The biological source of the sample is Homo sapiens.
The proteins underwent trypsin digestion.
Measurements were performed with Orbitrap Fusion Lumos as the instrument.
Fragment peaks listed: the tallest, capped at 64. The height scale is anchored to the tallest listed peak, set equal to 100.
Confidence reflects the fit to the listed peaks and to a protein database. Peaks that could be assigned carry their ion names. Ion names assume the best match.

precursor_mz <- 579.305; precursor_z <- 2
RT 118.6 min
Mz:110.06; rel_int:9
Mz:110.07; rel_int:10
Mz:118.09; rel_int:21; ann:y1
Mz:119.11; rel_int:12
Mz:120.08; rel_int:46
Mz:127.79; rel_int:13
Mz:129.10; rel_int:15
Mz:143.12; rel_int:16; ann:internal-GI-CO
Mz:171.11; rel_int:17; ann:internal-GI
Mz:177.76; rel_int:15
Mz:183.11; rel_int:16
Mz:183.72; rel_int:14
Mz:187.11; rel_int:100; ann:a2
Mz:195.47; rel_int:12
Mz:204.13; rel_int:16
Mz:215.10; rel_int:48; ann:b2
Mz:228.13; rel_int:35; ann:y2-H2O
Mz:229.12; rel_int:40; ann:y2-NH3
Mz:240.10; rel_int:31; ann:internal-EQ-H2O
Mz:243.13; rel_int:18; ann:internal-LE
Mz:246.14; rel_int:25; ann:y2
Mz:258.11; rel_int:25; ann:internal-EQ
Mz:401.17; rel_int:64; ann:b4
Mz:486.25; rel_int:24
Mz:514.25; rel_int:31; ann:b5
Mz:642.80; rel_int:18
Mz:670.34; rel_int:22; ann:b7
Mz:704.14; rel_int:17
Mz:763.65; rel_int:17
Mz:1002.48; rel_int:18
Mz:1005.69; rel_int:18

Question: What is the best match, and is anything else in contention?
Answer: DVEGIVGLEQV
How sure: secure

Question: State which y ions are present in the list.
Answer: y1 and y2.